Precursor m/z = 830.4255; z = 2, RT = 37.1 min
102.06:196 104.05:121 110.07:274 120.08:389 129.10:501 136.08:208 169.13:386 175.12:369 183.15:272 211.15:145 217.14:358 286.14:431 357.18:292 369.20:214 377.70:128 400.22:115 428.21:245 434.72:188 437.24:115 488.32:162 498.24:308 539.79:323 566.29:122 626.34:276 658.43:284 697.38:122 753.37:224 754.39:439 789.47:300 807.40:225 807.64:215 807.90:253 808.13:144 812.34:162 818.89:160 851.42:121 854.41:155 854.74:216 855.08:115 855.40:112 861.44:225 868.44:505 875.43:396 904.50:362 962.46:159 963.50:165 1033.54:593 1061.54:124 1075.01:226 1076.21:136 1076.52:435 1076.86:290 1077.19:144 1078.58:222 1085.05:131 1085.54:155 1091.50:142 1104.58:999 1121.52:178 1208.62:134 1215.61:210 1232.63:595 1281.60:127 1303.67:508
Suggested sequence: GDLAAQAEDMGLTVIR [99%]
Modified residues: none; Calculated mass: 1658.8298 Da; Precursor error: +4.0 ppm; Explained intensity: 35%; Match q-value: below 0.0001; From protein: Large ribosomal subunit protein uL1 (rpl1, Q6M0L0); Position in protein: 66-81; Taxon: Methanococcus maripaludis; Observed mass: 1658.836 Da; Order not shown by the fragments: G1-L3, G11-L12, T13-I15
Interpreted peaks:
175.12 y1
488.32 y4
658.43 y6
789.47 y7
904.50 y8
1033.54 y9
1104.58 y10
1232.63 y11
1303.67 y12
286.14 b3
357.18 b4
428.21 b5
1215.61 y11-NH3
400.22 a5
102.06 imm. E
104.05 imm. M

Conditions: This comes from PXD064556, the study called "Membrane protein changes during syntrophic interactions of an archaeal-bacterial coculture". Organisms in this study: Nitratidesulfovibrio vulgaris str. Hildenborough and Methanococcus maripaludis S2. The sample: treatment: monoculture; material: whole cells; medium: CCMA medium, anaerobic, 37 °C; time: stationary phase. Protease for the digest: trypsin. Instrument: Orbitrap Exploris 480 (fragmentation by HCD).